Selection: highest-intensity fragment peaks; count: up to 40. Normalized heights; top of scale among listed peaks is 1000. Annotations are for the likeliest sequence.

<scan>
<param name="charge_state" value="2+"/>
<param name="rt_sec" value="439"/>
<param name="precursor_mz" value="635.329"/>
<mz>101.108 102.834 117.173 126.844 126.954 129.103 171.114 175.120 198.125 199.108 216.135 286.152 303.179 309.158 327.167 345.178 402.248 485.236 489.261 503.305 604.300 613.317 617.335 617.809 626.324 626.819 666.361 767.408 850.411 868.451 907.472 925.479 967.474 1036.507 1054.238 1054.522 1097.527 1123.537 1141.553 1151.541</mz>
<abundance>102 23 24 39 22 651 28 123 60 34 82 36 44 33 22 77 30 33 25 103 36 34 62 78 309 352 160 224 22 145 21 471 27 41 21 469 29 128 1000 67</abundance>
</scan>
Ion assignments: y1 175.120, y2 303.179, y3 402.248, y5 666.361, y6 767.408, y7 868.451, y8 925.479, y9 1054.522, y10 1141.553, b2 216.135, b3 345.178, b6 604.300, b9 967.474, y2-NH3 286.152, y8-H2O 907.472, y9-H2O 1036.507, y10-H2O 1123.537, b2-H2O 198.125, b2-NH3 199.108, b3-H2O 327.167, b5-H2O 485.236, a1 101.108, p-H2O++ 626.324, p-NH3++ 626.819
Call: KSEGTTYTVQR, firm
Molecular formula: C53H88N16O20
Theoretical neutral mass: 1268.6361 Da
Backbone bonds with an ion: 9 of 10
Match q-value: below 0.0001

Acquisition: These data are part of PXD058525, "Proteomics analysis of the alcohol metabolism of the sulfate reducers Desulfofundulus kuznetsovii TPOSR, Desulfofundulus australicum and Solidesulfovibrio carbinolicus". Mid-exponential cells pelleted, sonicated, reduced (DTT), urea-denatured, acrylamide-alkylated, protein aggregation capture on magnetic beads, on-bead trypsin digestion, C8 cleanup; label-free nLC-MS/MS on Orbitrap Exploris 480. Sample details: material: cells; genotype: wild type; treatment: electron donor: ethanol; dose: 20 mM; medium: sulfate basal medium with cobalt and vitamin B12; time: mid-exponential phase. Digested with trypsin. Spectra from Orbitrap Exploris 480, fragmentation method HCD.